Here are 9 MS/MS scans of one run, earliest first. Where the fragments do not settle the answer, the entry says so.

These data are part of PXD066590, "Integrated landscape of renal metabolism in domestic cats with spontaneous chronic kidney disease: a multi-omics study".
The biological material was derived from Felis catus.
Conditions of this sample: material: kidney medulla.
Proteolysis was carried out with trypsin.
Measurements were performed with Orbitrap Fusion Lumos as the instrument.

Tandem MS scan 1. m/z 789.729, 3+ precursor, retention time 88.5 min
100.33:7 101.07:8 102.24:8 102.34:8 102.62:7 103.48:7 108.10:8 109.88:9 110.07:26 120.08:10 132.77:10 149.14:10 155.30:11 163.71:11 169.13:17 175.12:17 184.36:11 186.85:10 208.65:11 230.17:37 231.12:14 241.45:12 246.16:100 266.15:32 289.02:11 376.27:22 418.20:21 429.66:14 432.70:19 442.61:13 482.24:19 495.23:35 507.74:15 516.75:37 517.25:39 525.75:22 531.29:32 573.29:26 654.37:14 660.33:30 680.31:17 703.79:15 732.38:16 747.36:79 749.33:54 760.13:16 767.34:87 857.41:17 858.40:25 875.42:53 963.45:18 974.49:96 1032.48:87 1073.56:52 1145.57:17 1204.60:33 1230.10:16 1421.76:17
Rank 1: NGSHVANSPVSIMVVQSEIGDAR
Reliability: very strong
Lower-ranked matches: none in contention
Fragment assignments:
| m/z | ion |
|---|---|
| 101.07 | immonium Q |
| 110.07 | immonium H |
| 175.12 | y1 |
| 231.12 | internal MV |
| 246.16 | y2 |
| 266.15 | y5^2 |
| 418.20 | y4 |
| 432.70 | b9^2 |
| 482.24 | b10^2 |
| 495.23 | b5 |
| 516.75 | b11-18^2 |
| 517.25 | b11-18^2 isotope |
| 525.75 | b11^2 |
| 531.29 | y5 |
| 573.29 | b12-18^2 |
| 660.33 | y6 |
| 680.31 | b7 |
| 747.36 | y7 |
| 749.33 | b8-18 |
| 767.34 | b8 |
| 857.41 | y8-18 |
| 858.40 | y8-17 |
| 875.42 | y8 |
| 974.49 | y9 |
| 1032.48 | b11-18 |
| 1073.56 | y10 |
| 1145.57 | b12-18 |
| 1204.60 | y11 |

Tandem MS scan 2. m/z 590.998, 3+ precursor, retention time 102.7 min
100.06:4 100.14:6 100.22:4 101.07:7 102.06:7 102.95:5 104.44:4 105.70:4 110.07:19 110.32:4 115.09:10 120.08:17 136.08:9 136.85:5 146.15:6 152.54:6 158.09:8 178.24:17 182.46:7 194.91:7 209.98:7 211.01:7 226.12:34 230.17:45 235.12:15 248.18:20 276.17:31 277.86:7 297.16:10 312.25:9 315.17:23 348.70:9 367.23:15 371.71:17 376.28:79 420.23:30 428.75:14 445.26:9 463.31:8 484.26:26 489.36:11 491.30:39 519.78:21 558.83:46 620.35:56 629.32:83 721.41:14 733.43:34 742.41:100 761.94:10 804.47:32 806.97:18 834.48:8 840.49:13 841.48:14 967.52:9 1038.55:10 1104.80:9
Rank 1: (+229.16)-HFDLPQALEDK(+229.16)
Reliability: very strong
Lower-ranked matches: none in contention
Fragment assignments:
| m/z | ion |
|---|---|
| 101.07 | immonium Q |
| 102.06 | immonium E |
| 110.07 | immonium H |
| 120.08 | immonium F |
| 226.12 | internal PQ |
| 230.17 | cleaved tag |
| 297.16 | internal PQA |
| 315.17 | b3^2 |
| 367.23 | b1 |
| 371.71 | b4^2 |
| 376.28 | y1 |
| 420.23 | b5^2 |
| 484.26 | b6^2 |
| 491.30 | y2 |
| 519.78 | b7^2 |
| 620.35 | y3 |
| 629.32 | b3 |
| 733.43 | y4 |
| 742.41 | b4 |
| 804.47 | y5 |
| 967.52 | b6 |

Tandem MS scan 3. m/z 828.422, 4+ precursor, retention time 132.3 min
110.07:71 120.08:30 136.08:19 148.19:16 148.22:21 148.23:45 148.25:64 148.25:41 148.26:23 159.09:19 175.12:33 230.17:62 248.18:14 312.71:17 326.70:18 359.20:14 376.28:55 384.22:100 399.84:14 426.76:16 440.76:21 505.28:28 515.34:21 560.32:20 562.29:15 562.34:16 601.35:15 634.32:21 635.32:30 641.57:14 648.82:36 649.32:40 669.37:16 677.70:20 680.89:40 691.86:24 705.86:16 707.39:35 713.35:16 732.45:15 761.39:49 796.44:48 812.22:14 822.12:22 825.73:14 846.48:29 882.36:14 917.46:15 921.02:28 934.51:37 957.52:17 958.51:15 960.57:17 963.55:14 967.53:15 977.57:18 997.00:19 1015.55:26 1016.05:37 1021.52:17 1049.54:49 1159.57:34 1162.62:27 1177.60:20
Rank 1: (+229.16)-VVSHDLEEETGLHTGWIQN(+0.98)GGLFIASNR picked at isotope +1
Reliability: strong
Lower-ranked matches: none in contention
Fragment assignments:
| m/z | ion |
|---|---|
| 110.07 | immonium H |
| 120.08 | immonium F |
| 159.09 | immonium W |
| 175.12 | y1 |
| 230.17 | cleaved tag |
| 326.70 | b4^2 |
| 384.22 | b5^2 |
| 440.76 | b6^2 |
| 505.28 | b7^2 |
| 515.34 | b3 |
| 560.32 | y5 |
| 634.32 | b9^2 |
| 707.39 | y6 |
| 713.35 | b11^2 |
| 917.46 | b15^2 |
| 934.51 | y9 |
| 1049.54 | y10 |
| 1177.60 | y11 |

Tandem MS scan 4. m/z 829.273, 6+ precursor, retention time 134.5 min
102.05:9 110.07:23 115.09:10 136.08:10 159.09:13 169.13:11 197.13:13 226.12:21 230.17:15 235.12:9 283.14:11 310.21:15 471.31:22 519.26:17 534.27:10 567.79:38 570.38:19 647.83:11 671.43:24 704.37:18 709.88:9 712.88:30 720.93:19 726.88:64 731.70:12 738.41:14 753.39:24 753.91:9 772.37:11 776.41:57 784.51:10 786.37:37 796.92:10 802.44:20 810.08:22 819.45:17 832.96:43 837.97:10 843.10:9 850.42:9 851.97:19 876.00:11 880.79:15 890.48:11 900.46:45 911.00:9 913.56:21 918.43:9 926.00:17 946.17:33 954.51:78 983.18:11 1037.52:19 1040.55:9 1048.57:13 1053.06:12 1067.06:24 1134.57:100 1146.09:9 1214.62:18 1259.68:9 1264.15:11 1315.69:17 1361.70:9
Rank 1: (+229.16)-LQVTLETEDGHVLWGPQPVLVHVK(+229.16)DENDQVPHFSQSIYR picked at isotope +2
Reliability: very strong
Lower-ranked matches: none in contention
Fragment assignments:
| m/z | ion |
|---|---|
| 102.05 | immonium E |
| 110.07 | immonium H |
| 136.08 | immonium Y |
| 159.09 | immonium W |
| 169.13 | internal PV-28 |
| 197.13 | internal PV |
| 226.12 | internal PQ |
| 230.17 | cleaved tag |
| 235.12 | internal PH |
| 283.14 | internal GPQ |
| 310.21 | internal PVL |
| 471.31 | b2 |
| 519.26 | y8^2 |
| 567.79 | y9^2 |
| 570.38 | b3 |
| 671.43 | b4 |
| 726.88 | b11^2 |
| 753.39 | y6 |
| 776.41 | b12^2 |
| 784.51 | b5 |
| 810.08 | y18^3 |
| 832.96 | b13^2 |
| 843.10 | y19^3 |
| 880.79 | y20^3 |
| 900.46 | y7 |
| 913.56 | b6 |
| 926.00 | b14^2 |
| 946.17 | y22^3 |
| 954.51 | b15^2 |
| 1037.52 | y8 |
| 1067.06 | b17^2 |
| 1134.57 | y9 |
| 1146.09 | y17^2 |
| 1214.62 | y18^2 |
| 1264.15 | y19^2 |
| 1315.69 | b10 |
| 1361.70 | y11 |

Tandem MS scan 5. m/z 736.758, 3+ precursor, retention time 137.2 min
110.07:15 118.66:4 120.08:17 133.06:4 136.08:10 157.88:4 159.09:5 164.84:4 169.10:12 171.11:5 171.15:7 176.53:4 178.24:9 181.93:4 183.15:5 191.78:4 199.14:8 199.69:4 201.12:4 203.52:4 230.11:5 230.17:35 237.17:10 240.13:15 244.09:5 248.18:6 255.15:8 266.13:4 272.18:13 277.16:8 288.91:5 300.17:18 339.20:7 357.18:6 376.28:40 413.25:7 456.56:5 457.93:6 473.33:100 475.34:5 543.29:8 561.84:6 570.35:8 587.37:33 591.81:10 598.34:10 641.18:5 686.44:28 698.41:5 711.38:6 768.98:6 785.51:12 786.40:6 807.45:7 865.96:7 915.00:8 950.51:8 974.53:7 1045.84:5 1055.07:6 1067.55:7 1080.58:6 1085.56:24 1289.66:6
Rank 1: WLISTQLDQPAAVVVNPK(+229.16)
Reliability: strong
Lower-ranked matches: none in contention
Fragment assignments:
| m/z | ion |
|---|---|
| 159.09 | immonium W |
| 169.10 | internal PA |
| 171.11 | internal AV |
| 171.15 | internal VV-28 |
| 199.14 | internal VV |
| 201.12 | internal IS |
| 230.11 | internal TQ |
| 230.17 | cleaved tag |
| 237.17 | y2^2 |
| 240.13 | internal PAA |
| 244.09 | internal DQ |
| 272.18 | a2 |
| 300.17 | b2 |
| 339.20 | internal PAAV |
| 357.18 | internal QLD |
| 376.28 | y1 |
| 413.25 | b3 |
| 473.33 | y2 |
| 570.35 | y3-17 |
| 587.37 | y3 |
| 686.44 | y4 |
| 711.38 | b6-18 |
| 785.51 | y5 |
| 1067.55 | b9-18 |
| 1085.56 | b9 |

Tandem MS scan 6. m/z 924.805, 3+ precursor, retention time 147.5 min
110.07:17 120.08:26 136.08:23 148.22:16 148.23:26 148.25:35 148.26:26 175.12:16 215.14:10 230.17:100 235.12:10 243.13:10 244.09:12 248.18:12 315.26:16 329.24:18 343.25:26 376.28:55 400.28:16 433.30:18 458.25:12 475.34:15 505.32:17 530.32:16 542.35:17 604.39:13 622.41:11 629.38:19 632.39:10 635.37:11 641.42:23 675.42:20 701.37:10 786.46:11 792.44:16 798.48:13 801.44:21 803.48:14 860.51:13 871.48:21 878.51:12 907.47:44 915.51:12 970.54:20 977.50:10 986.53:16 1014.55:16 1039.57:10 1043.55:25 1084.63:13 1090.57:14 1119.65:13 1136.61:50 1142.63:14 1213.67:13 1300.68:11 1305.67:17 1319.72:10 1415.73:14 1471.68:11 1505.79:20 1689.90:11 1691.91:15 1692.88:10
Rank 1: (+229.16)-AIQVC(+57.02)GGAGVSQDYPLATMYALTR picked at isotope +1
Reliability: strong
Lower-ranked matches: none in contention
Fragment assignments:
| m/z | ion |
|---|---|
| 136.08 | immonium Y |
| 175.12 | y1 |
| 230.17 | cleaved tag |
| 542.35 | b3 |
| 641.42 | b4 |
| 801.44 | b5 |
| 915.51 | b7 |
| 986.53 | b8 |
| 1039.57 | y9 |
| 1043.55 | b9 |
| 1136.61 | y10 |
| 1142.63 | b10 |

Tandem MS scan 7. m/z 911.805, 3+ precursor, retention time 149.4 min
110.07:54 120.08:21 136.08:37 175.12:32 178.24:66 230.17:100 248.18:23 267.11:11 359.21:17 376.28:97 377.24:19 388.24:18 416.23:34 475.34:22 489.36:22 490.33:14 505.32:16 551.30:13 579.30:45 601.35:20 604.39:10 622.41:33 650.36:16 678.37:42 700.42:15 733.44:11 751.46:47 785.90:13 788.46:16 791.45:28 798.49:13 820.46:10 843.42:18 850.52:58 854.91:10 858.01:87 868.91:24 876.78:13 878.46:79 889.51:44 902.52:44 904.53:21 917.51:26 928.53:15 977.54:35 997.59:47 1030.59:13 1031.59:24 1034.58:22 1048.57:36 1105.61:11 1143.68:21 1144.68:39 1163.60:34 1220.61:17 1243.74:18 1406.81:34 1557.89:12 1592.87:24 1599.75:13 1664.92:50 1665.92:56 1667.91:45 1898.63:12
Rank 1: (+229.16)-FIC(+57.02)LDVAN(+0.98)GYSEHFVEFVK(+229.16)
Reliability: very strong
Lower-ranked matches: none in contention
Fragment assignments:
| m/z | ion |
|---|---|
| 110.07 | immonium H |
| 120.08 | immonium F |
| 136.08 | immonium Y |
| 230.17 | cleaved tag |
| 376.28 | y1 |
| 377.24 | b1 |
| 475.34 | y2 |
| 490.33 | b2 |
| 622.41 | y3 |
| 650.36 | b3 |
| 733.44 | y4-18 |
| 751.46 | y4 |
| 785.90 | y11^2 |
| 843.42 | y12^2 |
| 850.52 | y5 |
| 868.91 | b13^2 |
| 878.46 | b5 |
| 977.54 | b6 |
| 997.59 | y6 |
| 1048.57 | b7 |
| 1163.60 | b8 |
| 1220.61 | b9 |
| 1599.75 | b12 |

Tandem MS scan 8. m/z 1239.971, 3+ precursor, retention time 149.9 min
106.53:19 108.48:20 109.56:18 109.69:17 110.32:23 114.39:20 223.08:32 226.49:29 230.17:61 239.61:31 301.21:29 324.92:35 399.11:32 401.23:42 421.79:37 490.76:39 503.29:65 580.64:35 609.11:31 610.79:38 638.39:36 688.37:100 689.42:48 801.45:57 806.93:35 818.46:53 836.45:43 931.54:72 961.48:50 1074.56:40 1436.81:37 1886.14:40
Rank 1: (+229.16)-AAMANLC(+57.02)IGDVITAIDGENTSSLTHLEAQNK(+229.16) picked at isotope +2
Reliability: moderate
Lower-ranked matches: (+229.16)-AAMANLC(+57.02)IGDVITAIDGEN(+0.98)TSSLTHLEAQNK(+229.16) picked at isotope +1 - very weak
The extra dalton could be deamidation or an isotope peak.
Fragment assignments for the leading candidate:
| m/z | ion |
|---|---|
| 230.17 | cleaved tag |
| 301.21 | b1 |
| 503.29 | b3 |
| 688.37 | b5 |
| 689.42 | y4 |
| 801.45 | b6 |
| 818.46 | y5 |
| 836.45 | y13^2 |
| 931.54 | y6 |
| 961.48 | b7 |
| 1074.56 | b8 |

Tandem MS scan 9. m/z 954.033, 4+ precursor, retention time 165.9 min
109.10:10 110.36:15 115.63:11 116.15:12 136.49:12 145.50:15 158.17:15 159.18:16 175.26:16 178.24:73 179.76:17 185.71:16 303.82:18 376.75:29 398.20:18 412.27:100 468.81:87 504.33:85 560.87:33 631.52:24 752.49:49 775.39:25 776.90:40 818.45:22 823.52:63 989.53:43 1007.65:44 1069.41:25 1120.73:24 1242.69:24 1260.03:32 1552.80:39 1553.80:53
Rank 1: (+229.16)-VLGPGVALALLEAQAATGAIVDPHSLETLSVDEAVR picked at isotope +1
Reliability: weak
Lower-ranked matches: none in contention
Fragment assignments:
| m/z | ion |
|---|---|
| 752.49 | b6 |
| 775.39 | y7 |
| 776.90 | y14^2 |
| 823.52 | b7 |
| 989.53 | y9 |
| 1007.65 | b9 |
| 1120.73 | b10 |
| 1552.80 | y14 |
| 1553.80 | y14 isotope |